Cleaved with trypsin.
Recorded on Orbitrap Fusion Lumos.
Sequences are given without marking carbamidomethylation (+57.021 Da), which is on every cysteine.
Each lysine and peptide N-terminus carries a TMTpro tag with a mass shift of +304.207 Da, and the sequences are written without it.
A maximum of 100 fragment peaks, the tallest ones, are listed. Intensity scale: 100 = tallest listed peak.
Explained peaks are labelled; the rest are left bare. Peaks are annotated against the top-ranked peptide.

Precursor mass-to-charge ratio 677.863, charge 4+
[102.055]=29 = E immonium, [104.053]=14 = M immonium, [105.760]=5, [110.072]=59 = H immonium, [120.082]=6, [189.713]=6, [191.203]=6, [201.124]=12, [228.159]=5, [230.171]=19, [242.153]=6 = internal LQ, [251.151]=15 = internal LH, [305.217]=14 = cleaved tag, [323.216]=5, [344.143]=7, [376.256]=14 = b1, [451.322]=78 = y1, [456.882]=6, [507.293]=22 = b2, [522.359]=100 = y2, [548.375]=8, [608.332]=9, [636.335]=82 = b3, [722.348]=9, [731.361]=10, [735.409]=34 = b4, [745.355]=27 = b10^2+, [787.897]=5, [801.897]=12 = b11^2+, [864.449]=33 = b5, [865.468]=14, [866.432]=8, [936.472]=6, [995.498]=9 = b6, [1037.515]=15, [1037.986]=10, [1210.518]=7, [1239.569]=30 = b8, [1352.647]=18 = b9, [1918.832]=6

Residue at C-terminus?
Residue: lysine (K).

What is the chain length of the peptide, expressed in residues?
Peptide length = 18 residues.

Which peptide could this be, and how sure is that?
AMEVEMEDLHLQIDDIAK (confidence 99%)

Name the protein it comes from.
Unconventional myosin-XVIIIa (Myo18a, Q9JMH9), residues 1704 to 1721.

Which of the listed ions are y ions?
y1 and y2.

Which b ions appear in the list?
b1, b2, b3, b4, b5, b6, b8, b9, b10 and b11.